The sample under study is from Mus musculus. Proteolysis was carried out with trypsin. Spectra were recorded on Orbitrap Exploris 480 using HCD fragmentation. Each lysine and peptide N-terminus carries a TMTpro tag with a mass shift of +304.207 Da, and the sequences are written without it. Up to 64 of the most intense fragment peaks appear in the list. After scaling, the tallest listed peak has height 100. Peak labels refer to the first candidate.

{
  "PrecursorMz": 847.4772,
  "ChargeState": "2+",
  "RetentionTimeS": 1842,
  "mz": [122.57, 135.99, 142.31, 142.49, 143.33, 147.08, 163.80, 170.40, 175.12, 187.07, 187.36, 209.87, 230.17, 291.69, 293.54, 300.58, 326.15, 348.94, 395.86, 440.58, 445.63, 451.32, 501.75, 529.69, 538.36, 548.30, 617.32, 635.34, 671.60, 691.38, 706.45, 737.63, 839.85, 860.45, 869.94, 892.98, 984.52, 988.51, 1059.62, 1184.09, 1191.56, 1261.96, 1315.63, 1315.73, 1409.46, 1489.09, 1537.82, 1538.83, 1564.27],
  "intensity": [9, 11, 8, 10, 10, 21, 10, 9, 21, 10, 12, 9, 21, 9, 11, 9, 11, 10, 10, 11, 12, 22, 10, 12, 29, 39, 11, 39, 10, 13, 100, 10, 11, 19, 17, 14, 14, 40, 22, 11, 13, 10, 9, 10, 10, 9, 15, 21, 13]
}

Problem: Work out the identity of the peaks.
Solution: 451.32 is y1, 538.36 is y2, 706.45 is y4, 1059.62 is y8, 548.30 is b2, 635.34 is b3, 860.45 is b6, 988.51 is b7, 617.32 is b3-H2O

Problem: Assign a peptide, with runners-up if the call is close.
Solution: {"NESPGAQPASK": 0.99}